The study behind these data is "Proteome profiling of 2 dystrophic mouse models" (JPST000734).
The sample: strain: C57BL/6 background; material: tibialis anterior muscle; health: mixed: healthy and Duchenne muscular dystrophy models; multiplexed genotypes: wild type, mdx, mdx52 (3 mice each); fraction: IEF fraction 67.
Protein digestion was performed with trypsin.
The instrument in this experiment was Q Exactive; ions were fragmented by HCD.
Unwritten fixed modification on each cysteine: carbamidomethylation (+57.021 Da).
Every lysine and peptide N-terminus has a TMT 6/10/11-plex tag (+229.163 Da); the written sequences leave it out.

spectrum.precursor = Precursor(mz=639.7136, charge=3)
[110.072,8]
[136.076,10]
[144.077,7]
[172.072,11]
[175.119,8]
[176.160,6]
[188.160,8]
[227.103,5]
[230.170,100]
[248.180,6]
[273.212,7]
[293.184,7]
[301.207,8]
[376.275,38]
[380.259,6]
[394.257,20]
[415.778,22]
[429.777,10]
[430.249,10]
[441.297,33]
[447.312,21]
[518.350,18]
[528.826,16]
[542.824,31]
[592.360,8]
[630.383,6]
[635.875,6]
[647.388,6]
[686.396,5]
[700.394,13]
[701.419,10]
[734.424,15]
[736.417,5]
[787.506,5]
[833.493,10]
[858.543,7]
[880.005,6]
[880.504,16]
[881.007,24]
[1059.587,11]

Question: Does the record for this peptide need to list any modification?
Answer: No, nothing to report.

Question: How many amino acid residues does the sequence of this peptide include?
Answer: Its length is 12 residues.

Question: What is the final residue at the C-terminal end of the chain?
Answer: Lysine, symbol K.

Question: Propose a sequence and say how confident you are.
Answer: AEKAPEVSEAAK (confidence 99%)

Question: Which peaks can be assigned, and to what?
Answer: {"227.103": "internal PE", "230.170": "tag ion", "273.212": "a1", "301.207": "b1", "376.275": "y1", "394.257": "b3++", "429.777": "b4++", "430.249": "b2", "447.312": "y2", "518.350": "y3", "542.824": "b6++", "592.360": "b7++", "635.875": "b8++", "647.388": "y4", "700.394": "b9++", "734.424": "y5", "787.506": "b3", "833.493": "y6", "858.543": "b4", "1059.587": "y8"}

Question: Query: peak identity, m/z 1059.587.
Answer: The ion y8 gives the peak at m/z 1059.587; it corresponds to the last 8 residues (PEVSEAAK), charge 1+.

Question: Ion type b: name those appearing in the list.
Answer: b1, b2, b3, b4, b6, b7, b8 and b9.